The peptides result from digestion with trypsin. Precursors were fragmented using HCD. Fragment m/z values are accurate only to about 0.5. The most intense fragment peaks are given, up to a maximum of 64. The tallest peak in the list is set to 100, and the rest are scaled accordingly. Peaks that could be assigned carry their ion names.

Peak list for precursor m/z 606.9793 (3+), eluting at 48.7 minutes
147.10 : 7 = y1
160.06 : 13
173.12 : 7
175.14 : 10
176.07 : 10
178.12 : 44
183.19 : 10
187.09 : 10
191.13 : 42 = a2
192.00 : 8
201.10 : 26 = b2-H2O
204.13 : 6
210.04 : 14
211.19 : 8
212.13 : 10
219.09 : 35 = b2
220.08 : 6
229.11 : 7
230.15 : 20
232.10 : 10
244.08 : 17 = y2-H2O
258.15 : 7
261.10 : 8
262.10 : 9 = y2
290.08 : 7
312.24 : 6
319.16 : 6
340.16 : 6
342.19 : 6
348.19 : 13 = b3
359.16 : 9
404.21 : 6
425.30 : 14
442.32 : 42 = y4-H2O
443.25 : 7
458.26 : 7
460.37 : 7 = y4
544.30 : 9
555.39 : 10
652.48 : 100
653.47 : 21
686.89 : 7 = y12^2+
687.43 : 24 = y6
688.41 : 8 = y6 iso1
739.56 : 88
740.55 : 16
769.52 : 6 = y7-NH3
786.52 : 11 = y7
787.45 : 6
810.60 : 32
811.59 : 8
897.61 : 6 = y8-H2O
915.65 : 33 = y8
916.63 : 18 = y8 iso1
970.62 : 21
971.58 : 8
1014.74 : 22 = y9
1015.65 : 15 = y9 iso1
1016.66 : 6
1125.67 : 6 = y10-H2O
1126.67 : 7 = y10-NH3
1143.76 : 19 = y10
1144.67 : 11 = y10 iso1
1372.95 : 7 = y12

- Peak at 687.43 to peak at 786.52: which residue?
  The spacing of 99.09 matches valine (V), whose residue mass is 99.07.

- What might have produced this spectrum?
  FAEVTQEVEVARPTDK [0.99]

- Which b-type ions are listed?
  b2 and b3.

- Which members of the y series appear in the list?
  y1, y2, y4, y6, y7, y8, y9, y10 and y12.

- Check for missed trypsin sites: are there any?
  It has none.

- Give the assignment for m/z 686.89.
  The peak at m/z 686.89 is the ion y12^2+, which here means the last 12 residues (TQEVEVARPTDK), charge 2+.